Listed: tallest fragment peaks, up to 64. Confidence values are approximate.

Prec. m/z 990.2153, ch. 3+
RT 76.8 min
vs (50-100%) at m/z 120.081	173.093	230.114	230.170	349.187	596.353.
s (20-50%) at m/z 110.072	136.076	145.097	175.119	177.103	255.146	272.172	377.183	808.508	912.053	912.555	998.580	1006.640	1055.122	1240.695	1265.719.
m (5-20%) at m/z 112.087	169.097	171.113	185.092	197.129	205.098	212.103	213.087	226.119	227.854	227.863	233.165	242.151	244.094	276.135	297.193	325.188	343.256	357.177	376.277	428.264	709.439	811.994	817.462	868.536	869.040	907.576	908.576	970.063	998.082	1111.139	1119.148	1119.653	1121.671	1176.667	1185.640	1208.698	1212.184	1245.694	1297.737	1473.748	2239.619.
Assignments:
112.087 immonium R-NH3
120.081 immonium F
145.097 a2+
169.097 internal PA
171.113 internal IG
173.093 b2+
175.119 y1+
177.103 internal GF-CO
197.129 internal VP
205.098 internal GF
212.103 b3-H2O+
226.119 internal PAG
230.114 b3+
230.170 tag ion
242.151 internal QL
244.094 internal DQ
255.146 y2-NH3+
272.172 y2+
276.135 internal AGF
325.188 internal PAGV
349.187 a4+
357.177 internal DQL
377.183 b4+
428.264 y4+
596.353 y6+
709.439 y7+
808.508 y8+
811.994 y14++
868.536 y15++
869.040 y15++ 13C
907.576 y9+
908.576 y9+ 13C
912.053 y16++
912.555 y16++ 13C
998.082 y18++
1006.640 y10+
1121.671 y11+
1208.698 y12+
1265.719 y13+
Proposed peptide: TAGFIGADQLGDSLK[TMT6plex]GSDVVVIPAGVPR
P(correct): 0.99
Formula: C129[13C]4H219N34[15N]O41
Matched intensity: 75%
Cleavages seen: 18 of 27
Taxon: Drosophila melanogaster
Neutral mass: 2967.624 Da

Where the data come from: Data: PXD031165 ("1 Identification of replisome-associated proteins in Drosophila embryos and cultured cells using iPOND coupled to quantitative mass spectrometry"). Source organism: Drosophila melanogaster. Recorded for this sample: extract: iPOND streptavidin pull-down of EdU-labelled nascent chromatin; multiplexed conditions: EdU pulse and thymidine chase replicates. Proteins were digested with trypsin. Fragmentation by HCD.